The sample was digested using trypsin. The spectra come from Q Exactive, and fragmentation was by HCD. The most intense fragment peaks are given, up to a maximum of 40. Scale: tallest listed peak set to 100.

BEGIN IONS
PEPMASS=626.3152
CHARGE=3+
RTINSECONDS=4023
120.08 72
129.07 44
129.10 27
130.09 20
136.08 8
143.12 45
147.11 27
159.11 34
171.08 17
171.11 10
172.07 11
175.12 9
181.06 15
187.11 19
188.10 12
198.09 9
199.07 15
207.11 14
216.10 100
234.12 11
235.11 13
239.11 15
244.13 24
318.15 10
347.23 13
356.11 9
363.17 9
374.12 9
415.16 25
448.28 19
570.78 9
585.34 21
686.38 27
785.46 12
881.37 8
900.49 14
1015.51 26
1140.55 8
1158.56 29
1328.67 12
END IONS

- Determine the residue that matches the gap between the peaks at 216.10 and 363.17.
  Observed difference: 147.07. Matching residue: phenylalanine (F). Residue mass: 147.07.

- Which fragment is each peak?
  147.11,y1 +K
347.23,y3 +SI
448.28,y4 +T
585.34,y5 +H
686.38,y6 +T
785.46,y7 +V
900.49,y8 +D
1015.51,y9 +D
1158.56,y10 +E[Methyl]
1328.67,y12 +GI
216.10,b2 +TN
363.17,b3 +F
129.10,y1-H2O
130.09,y1-NH3
1140.55,y10-H2O
570.78,y10-H2O^2
198.09,b2-H2O
199.07,b2-NH3
188.10,a2
143.12,int. GI-CO
159.11,int. SV-CO
171.11,int. GI
187.11,int. SV
207.11,int. FS-CO
235.11,int. FS
239.11,int. TH
244.13,int. SVG
356.11,int. E[Methyl]DD-H2O
374.12,int. E[Methyl]DD
120.08,Imm-F

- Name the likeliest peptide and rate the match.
  TNFSVGIE[Methyl]DDVTHTSIK
Conf.: strong, 90%

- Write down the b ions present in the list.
  b2 and b3.